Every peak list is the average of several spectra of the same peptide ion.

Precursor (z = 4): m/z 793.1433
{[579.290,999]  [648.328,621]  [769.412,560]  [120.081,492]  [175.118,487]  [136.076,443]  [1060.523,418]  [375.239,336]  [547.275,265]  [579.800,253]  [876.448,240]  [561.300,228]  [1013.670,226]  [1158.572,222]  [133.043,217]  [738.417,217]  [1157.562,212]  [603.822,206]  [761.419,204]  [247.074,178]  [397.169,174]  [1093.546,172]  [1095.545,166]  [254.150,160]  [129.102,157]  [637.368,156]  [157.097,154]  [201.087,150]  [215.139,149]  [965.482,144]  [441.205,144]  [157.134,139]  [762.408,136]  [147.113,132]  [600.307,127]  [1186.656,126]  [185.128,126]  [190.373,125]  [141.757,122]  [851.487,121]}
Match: DMIQNHLLQILC[Carbamidomethyl]MIAMSPPSDLSADSIR, probability 90%
Formula: C134H225N37O43S4; Calculated monoisotopic mass: 3168.5440 Da; Matched intensity: 61%; Bonds covered: 12 of 27; Taxon: Escherichia coli
Peak identities:
immonium C(cam): 133.04
internal IA-CO: 157.13
y1: 175.12
internal IA: 185.13
b2: 247.07
y3: 375.24
internal PPSD: 397.17
b9^2: 547.28
y5: 561.30
y11^2: 579.29
y11^2 13C: 579.80
b10^2: 603.82
y6: 648.33
y7: 761.42
y8: 876.45
b8: 965.48
y10: 1060.52
b9: 1093.55
b19-NH3^2: 1095.55
y11: 1157.56
y11 13C: 1158.57

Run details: The biological source of the sample is Escherichia coli. Fragmentation: HCD.